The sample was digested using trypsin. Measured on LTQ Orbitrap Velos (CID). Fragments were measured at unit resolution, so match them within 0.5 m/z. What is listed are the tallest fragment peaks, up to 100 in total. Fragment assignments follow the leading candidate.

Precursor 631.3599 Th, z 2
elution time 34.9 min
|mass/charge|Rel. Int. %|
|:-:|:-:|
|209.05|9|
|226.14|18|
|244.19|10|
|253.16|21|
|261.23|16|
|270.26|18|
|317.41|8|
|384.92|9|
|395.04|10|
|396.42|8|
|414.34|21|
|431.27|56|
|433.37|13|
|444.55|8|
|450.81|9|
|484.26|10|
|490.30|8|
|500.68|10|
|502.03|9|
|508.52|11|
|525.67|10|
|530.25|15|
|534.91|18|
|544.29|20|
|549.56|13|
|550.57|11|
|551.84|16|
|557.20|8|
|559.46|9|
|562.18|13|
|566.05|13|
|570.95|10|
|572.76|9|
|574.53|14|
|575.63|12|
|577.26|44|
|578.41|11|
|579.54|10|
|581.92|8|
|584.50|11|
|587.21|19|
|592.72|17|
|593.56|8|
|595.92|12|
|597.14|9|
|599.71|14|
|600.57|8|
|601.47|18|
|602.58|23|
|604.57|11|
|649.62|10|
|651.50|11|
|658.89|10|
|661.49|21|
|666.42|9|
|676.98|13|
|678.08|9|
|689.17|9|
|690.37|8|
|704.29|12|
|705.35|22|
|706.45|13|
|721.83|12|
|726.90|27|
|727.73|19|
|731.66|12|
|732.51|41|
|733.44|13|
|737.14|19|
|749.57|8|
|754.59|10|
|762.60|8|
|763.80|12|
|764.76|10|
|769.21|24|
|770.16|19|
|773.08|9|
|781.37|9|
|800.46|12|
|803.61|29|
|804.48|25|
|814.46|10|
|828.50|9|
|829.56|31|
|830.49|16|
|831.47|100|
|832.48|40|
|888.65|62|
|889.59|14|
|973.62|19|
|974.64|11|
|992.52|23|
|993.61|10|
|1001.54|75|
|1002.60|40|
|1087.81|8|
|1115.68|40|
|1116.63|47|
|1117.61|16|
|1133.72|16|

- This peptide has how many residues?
  Residue count: 11.

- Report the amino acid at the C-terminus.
  K, that is, lysine.

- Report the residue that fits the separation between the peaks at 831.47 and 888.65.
  The distance between the peaks is 57.18, which fits the residue mass of glycine (G), 57.02.

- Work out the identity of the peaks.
  261.23 is y2 +NK, 431.27 is y4 +GL, 601.47 is y6 +AV, 732.51 is y7 +M, 829.56 is y8 +P, 992.52 is y9 +Y, 270.26 is b2 +LR, 433.37 is b3 +Y, 661.49 is b5 +PM, 831.47 is b7 +AV, 888.65 is b8 +G, 1001.54 is b9 +L, 1115.68 is b10 +N, 253.16 is b2-NH3, 814.46 is b7-NH3, 530.25 is b4 or y5, 733.44 is y7 isotope, 830.49 is y8 isotope, 832.48 is b7 isotope, 889.59 is b8 isotope, 993.61 is y9 isotope, 1002.60 is b9 isotope

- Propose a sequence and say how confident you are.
  LRYPMAVGLNK [0.99]

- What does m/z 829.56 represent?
  m/z 829.56 is labelled y8, which refers to the last 8 residues (PMAVGLNK), charge 1+.

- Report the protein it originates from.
  Large ribosomal subunit protein eL36 (RPL36, Q9Y3U8), residues 3 to 13.